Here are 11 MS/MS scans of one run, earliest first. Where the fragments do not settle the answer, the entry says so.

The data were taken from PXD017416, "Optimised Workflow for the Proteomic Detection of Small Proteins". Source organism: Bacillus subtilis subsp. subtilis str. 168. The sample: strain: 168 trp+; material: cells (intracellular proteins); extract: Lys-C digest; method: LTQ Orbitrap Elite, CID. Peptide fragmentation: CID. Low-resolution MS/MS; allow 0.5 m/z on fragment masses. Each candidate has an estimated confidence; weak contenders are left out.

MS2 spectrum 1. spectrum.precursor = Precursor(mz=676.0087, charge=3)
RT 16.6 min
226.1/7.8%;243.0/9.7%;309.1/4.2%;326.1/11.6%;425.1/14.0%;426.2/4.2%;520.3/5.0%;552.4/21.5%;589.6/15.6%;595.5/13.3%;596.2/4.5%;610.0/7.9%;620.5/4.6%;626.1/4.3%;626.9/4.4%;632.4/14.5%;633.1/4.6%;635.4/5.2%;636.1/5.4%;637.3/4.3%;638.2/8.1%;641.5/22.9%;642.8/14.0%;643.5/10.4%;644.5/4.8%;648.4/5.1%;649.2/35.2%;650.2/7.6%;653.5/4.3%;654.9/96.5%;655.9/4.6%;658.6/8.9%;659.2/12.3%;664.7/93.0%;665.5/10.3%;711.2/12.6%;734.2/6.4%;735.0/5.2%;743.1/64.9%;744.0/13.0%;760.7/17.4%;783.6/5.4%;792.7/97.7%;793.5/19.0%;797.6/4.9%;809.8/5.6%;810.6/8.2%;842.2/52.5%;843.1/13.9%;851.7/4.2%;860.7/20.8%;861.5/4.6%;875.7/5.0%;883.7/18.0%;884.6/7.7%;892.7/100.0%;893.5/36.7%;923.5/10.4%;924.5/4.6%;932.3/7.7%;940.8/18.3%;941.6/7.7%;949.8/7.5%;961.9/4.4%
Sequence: NQTVVHEDNAAIRGM[+15.9949]INK
Conf.: firm
Not ruled out: -
Annotated peaks: {"b2-NH3": 226.1, "b2": 243.0, "b3-H2O": 326.1, "b4-H2O": 425.1, "y10^2+": 552.4, "b16^3+ or y16-H2O^3+": 589.6, "y16^3+": 595.5, "y11^2+": 610.0, "y13^2+": 743.1, "y14^2+": 792.7, "y15^2+": 842.2, "b16^2+ or y16-H2O^2+": 883.7, "y16^2+": 892.7, "b8": 923.5, "b8 13C": 924.5, "b17^2+": 940.8}

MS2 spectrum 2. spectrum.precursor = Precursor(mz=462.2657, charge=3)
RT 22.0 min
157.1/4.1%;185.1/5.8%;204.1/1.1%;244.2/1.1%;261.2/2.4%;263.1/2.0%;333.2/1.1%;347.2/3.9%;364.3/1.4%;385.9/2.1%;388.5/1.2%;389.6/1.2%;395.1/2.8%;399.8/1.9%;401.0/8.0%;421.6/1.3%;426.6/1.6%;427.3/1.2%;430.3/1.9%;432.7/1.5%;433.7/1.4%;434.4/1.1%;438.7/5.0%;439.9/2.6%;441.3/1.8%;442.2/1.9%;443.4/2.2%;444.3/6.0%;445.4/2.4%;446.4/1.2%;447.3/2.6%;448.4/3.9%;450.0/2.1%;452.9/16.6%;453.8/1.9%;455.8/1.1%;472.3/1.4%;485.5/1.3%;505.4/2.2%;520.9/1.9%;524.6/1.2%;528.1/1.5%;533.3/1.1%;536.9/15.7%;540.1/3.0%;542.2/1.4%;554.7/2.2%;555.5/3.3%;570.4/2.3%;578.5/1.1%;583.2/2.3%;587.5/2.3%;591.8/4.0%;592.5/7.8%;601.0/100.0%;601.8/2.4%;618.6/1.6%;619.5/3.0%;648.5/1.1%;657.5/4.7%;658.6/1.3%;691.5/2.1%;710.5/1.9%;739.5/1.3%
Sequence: ALQERQ[+0.9840]AELVVK
Conf.: good
Not ruled out: -
Annotated peaks: {"b2": 185.1, "y10^3+": 401.0, "y9^2+": 536.9, "y5": 587.5, "y10^2+": 601.0, "y11^2+": 657.5}

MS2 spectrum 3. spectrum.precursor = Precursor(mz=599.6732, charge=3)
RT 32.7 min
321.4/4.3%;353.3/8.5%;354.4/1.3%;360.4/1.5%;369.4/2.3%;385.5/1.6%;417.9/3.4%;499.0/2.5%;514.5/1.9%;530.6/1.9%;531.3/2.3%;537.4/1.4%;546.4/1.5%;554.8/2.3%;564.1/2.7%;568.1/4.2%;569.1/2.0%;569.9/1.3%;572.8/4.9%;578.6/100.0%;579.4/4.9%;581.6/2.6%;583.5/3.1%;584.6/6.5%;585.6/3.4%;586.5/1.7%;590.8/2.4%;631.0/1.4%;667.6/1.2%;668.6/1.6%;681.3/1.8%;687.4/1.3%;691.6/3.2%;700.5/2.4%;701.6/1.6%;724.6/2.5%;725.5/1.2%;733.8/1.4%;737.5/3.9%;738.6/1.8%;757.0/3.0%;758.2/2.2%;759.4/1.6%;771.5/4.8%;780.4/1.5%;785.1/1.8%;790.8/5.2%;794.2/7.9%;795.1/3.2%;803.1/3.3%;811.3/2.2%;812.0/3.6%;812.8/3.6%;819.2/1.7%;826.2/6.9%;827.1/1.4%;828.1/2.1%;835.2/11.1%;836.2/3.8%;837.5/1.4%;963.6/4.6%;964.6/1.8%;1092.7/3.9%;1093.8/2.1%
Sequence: [+26.0157]-AGLIRVTPEELRAM[+15.9949]AK
Conf.: tentative
Not ruled out: -
Annotated peaks: {"y6^2+ or a4": 353.3, "y10^2+": 581.6, "b7": 737.5, "b7 13C": 738.6, "b15^2+": 826.2, "b10": 1092.7, "b10 13C": 1093.8}

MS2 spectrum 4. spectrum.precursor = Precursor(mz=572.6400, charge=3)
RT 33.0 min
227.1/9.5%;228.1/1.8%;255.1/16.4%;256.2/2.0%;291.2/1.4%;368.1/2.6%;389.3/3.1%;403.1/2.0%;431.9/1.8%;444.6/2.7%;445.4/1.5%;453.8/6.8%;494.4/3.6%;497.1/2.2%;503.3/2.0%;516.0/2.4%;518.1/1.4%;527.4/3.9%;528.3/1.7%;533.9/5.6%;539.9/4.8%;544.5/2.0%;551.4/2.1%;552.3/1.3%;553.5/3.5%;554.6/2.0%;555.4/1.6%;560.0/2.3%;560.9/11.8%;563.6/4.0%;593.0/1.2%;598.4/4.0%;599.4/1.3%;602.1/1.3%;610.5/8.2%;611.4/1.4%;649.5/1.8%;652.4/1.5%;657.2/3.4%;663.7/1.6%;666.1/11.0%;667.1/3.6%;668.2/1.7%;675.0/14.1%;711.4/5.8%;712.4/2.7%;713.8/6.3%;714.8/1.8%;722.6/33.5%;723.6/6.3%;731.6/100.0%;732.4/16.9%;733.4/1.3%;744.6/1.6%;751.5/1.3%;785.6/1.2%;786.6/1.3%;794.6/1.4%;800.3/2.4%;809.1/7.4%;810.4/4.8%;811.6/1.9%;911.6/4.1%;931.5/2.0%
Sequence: [+26.0157]-VELENGHTVLAHVSGK
Conf.: fair
Not ruled out: -
Annotated peaks: {"a2": 227.1, "b2": 255.1, "b3": 368.1, "b8^2+": 453.8, "b4": 497.1, "y5": 527.4, "y5 13C": 528.3, "y11^2+": 553.5, "b10^2+": 560.0, "y6": 598.4, "y6 13C": 599.4, "y12^2+": 610.5, "y13-H2O^2+": 666.1, "y13^2+": 675.0, "y7": 711.4, "y7 13C": 712.4, "y14-H2O^2+": 722.6, "y14^2+": 731.6, "y8": 810.4, "y8 13C": 811.6, "y9": 911.6}

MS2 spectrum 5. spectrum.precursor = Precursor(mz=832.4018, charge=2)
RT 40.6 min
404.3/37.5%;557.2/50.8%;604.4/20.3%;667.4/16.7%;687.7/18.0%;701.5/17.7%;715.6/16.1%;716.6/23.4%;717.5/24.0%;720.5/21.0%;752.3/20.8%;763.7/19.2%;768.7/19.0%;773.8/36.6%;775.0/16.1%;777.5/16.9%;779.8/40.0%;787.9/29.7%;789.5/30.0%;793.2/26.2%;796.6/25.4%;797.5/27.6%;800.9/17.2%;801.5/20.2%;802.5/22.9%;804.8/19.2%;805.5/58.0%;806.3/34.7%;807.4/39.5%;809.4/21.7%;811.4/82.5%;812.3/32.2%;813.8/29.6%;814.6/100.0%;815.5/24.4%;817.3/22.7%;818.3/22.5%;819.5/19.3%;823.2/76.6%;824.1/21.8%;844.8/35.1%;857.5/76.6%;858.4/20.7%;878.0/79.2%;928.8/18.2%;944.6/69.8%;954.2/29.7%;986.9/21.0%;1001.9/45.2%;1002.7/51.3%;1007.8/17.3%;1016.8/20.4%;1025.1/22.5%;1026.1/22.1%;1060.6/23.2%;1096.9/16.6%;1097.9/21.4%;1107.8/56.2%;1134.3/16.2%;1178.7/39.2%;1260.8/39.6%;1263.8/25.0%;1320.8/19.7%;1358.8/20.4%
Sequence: [+57.0215]-DLSLAYSPGVAEPC[+57.0215]K
Conf.: speculative
Not ruled out: D[+57.0215]LSLAYSPGVAEPC[+57.0215]K, speculative
Annotated peaks (first sequence): {"y3": 404.3, "b5": 557.2, "y5": 604.4, "b6": 720.5, "b7-H2O": 789.5, "b7": 807.4, "parent-H2O^2+": 823.2, "y8": 857.5, "y8 13C": 858.4, "y9": 944.6, "b10": 1060.6, "y10": 1107.8, "y11": 1178.7, "b12": 1260.8}

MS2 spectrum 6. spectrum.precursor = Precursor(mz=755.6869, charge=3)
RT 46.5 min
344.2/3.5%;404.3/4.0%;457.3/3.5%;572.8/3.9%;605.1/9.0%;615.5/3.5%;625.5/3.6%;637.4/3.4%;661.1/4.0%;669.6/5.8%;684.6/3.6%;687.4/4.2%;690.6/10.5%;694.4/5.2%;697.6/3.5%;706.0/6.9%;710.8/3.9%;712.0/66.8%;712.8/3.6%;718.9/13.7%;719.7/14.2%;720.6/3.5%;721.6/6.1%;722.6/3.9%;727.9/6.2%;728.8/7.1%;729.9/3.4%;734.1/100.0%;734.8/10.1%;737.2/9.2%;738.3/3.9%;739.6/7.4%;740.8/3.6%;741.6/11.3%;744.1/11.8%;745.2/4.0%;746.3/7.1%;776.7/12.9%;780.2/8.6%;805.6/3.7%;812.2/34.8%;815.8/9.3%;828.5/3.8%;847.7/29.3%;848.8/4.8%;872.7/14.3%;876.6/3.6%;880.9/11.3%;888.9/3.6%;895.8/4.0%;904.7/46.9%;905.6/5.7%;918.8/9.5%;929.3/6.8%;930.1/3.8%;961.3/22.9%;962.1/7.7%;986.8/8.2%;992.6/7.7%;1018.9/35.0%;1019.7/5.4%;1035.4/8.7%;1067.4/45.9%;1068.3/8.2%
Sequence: MPDLNAADVEAAM[+15.9949]RMVEGTAR at M+1
Conf.: tentative
Not ruled out: MPDLNAADVEAAMRM[+15.9949]VEGTAR at M+1, tentative; MPDLN[+0.9840]AADVEAAM[+15.9949]RMVEGTAR, speculative
Annotated peaks (first sequence): {"b3": 344.2, "y4": 404.3, "b4": 457.3, "y11^2+": 605.1, "y20^3+": 712.0, "y13^2+": 718.9, "y14^2+": 776.7, "y15^2+": 812.2, "b8": 828.5, "y16^2+": 847.7, "y17^2+": 904.7, "y18^2+": 961.3, "y19^2+": 1018.9, "y20^2+": 1067.4}

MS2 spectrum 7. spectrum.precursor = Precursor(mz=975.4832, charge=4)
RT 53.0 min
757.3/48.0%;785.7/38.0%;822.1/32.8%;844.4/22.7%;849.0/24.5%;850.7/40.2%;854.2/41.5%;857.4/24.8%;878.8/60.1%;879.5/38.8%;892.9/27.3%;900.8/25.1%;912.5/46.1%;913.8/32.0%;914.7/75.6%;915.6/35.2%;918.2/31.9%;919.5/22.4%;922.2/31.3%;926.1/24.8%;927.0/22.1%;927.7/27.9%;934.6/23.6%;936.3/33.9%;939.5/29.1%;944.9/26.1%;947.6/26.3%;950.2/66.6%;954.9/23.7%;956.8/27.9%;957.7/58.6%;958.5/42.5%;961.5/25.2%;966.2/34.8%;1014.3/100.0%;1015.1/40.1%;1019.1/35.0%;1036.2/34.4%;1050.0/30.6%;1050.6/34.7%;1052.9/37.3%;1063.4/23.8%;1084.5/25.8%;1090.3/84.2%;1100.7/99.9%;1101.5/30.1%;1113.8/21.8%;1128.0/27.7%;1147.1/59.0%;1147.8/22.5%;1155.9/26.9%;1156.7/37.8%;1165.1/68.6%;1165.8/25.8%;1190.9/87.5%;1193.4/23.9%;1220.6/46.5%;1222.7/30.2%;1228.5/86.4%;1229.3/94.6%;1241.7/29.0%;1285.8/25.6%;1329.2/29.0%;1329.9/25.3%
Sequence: SQLMGIITRLQSLQETAEAANEPM[+15.9949]QRYFEVNGEK at M+1
Conf.: good
Not ruled out: SQLMGIITRLQ[+0.9840]SLQETAEAANEPM[+15.9949]QRYFEVNGEK, speculative
Annotated peaks (first sequence): {"b8": 844.4, "b16^2+": 900.8, "b17^2+": 936.3, "y17^2+": 1014.3, "b19^2+": 1036.2, "y18^2+": 1050.0, "y19^2+": 1100.7, "b10": 1113.8, "y30^3+": 1147.1, "y20^2+": 1165.1, "b22^2+": 1193.4, "y21^2+": 1229.3, "b11 or b23^2+": 1241.7, "y22^2+": 1285.8, "y23^2+": 1329.2}

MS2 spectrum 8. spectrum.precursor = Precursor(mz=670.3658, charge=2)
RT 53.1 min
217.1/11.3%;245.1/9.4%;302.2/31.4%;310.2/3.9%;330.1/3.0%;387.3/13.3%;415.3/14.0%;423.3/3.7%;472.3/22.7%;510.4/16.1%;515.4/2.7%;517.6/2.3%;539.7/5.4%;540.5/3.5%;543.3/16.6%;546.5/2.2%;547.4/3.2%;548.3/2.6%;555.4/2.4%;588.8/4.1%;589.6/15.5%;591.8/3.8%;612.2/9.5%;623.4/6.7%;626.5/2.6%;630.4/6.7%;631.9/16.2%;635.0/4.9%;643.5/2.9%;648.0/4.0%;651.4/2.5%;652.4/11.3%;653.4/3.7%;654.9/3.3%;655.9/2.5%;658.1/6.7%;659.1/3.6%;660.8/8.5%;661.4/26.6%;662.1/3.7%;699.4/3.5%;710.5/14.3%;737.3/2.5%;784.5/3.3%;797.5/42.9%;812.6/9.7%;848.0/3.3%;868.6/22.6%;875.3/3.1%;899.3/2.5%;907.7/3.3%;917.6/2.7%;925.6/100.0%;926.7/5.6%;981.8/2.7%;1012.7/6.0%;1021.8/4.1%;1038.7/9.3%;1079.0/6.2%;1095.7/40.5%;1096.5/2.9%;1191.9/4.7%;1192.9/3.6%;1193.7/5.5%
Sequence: [+26.0157]-AFGLGASSLSLYK
Conf.: fair
Not ruled out: -
Annotated peaks: {"a2": 217.1, "b2": 245.1, "b3": 302.2, "y2": 310.2, "a4": 387.3, "b4": 415.3, "y3": 423.3, "b5": 472.3, "y4": 510.4, "a6": 515.4, "b6": 543.3, "y5": 623.4, "b7": 630.4, "parent-H2O^2+": 661.4, "b8-H2O": 699.4, "y6": 710.5, "y7": 797.5, "b9-H2O": 812.6, "y8": 868.6, "b10": 917.6, "y9": 925.6, "y9 13C": 926.7, "b11-H2O": 1012.7, "y10": 1038.7, "y11": 1095.7, "b12": 1193.7}

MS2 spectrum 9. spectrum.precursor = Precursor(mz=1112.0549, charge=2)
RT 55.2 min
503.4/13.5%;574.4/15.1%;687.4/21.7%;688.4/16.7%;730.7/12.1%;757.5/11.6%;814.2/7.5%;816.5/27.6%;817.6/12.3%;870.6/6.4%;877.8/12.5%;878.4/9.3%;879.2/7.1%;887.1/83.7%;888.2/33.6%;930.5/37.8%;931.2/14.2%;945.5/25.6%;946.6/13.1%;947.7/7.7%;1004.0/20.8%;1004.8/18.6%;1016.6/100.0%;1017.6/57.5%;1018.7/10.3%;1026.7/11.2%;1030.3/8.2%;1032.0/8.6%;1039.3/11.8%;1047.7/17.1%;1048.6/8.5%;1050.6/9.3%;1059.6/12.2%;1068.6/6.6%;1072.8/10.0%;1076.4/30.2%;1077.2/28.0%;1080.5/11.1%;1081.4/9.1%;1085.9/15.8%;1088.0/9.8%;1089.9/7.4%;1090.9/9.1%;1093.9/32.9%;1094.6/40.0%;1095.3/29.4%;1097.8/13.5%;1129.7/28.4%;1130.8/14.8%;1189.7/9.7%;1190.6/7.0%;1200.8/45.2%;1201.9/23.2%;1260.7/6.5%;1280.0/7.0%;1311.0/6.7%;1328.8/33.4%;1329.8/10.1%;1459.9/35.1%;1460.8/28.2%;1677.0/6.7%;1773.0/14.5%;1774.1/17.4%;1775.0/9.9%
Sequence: ESFSPSEMQAIAQ[+0.9840]ELASLRK
Conf.: good
Not ruled out: -
Annotated peaks: {"y4": 503.4, "y5": 574.4, "y6": 687.4, "y13^2+": 730.7, "y7": 816.5, "y7 13C": 817.6, "y16^2+": 887.1, "y17^2+": 930.5, "y8": 945.5, "y8 13C": 946.6, "y18^2+": 1004.0, "y9": 1016.6, "y9 13C": 1017.6, "y19^2+": 1047.7, "b10": 1094.6, "y10": 1129.7, "y10 13C": 1130.8, "y11": 1200.8, "y11 13C": 1201.9, "b12-H2O": 1260.7, "y12": 1328.8, "y12 13C": 1329.8, "y13": 1459.9, "y13 13C": 1460.8, "y16": 1773.0, "y16 13C": 1774.1}

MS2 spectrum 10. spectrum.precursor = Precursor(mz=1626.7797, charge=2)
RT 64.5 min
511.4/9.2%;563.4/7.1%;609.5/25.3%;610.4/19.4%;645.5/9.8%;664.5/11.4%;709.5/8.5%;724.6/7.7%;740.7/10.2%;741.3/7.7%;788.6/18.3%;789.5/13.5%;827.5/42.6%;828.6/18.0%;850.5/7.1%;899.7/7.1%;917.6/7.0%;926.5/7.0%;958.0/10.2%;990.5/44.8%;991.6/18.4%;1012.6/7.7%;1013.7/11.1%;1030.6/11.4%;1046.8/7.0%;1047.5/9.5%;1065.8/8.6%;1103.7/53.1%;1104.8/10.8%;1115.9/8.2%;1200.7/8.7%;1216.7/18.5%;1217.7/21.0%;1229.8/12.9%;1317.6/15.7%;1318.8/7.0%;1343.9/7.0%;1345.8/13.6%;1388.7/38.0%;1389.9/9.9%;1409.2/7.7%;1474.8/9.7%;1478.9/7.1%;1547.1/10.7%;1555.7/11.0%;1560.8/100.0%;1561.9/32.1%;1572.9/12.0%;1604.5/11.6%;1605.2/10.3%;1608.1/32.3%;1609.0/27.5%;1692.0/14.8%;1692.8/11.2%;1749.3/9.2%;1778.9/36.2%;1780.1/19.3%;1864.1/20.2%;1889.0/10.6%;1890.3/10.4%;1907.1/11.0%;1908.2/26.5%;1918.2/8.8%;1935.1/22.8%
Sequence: AAFNADTDGLAGIQQFAGDATLLYYTTDEAK at M+1
Conf.: good
Not ruled out: -
Annotated peaks: {"y5": 563.4, "y6": 664.5, "b8-H2O": 788.6, "y7": 827.5, "y7 13C": 828.6, "y8": 990.5, "y8 13C": 991.6, "b11-NH3": 1030.6, "b11": 1047.5, "y19-H2O^2+": 1065.8, "y9": 1103.7, "b13-NH3": 1200.7, "y10": 1216.7, "b13": 1217.7, "y11 or a14": 1317.6, "b14": 1345.8, "y12": 1388.7, "y12 13C": 1389.9, "y29^2+": 1555.7, "y14": 1560.8, "y14 13C": 1561.9, "b17": 1692.0, "y16": 1778.9, "b19": 1864.1, "y17-H2O": 1889.0, "y17": 1907.1, "b20": 1935.1}

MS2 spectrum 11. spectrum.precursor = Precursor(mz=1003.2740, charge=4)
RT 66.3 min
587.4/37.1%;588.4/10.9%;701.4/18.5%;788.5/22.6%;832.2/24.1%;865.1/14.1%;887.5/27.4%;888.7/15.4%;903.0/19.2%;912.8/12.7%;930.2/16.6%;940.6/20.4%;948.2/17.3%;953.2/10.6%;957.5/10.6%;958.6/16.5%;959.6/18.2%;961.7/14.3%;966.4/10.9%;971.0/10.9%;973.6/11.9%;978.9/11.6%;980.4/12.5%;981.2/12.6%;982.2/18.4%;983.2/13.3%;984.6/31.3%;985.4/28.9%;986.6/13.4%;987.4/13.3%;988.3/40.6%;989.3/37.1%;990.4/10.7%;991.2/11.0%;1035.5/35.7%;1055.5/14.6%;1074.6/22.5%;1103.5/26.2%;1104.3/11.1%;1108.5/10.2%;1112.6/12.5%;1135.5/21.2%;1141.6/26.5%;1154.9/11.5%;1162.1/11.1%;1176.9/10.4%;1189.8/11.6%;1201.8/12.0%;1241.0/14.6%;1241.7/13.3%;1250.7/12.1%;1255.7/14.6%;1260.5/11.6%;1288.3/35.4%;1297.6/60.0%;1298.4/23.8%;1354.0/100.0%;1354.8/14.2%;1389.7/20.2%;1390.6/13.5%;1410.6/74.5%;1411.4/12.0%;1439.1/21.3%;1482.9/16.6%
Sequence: VEIGGGIRSENDVYEYLSAGVERVILGSSAVSNPPFVK at M+2
Conf.: good
Not ruled out: VEIGGGIRSEN[+0.9840]DVYEYLSAGVERVILGSSAVSNPPFVK at M+1, speculative
Annotated peaks (first sequence): {"y5": 587.4, "y5 13C": 588.4, "y6": 701.4, "y7": 788.5, "y8": 887.5, "y9-H2O or b26^3+": 940.6, "b17^2+": 948.2, "y9": 958.6, "y27^3+": 966.4, "y19^2+": 978.9, "b20^2+": 1055.5, "b11": 1112.6, "y24^2+": 1260.5, "b37^3+ or b24-H2O^2+": 1288.3, "b24^2+": 1297.6, "b25^2+": 1354.0, "b26^2+": 1410.6, "b27^2+": 1439.1}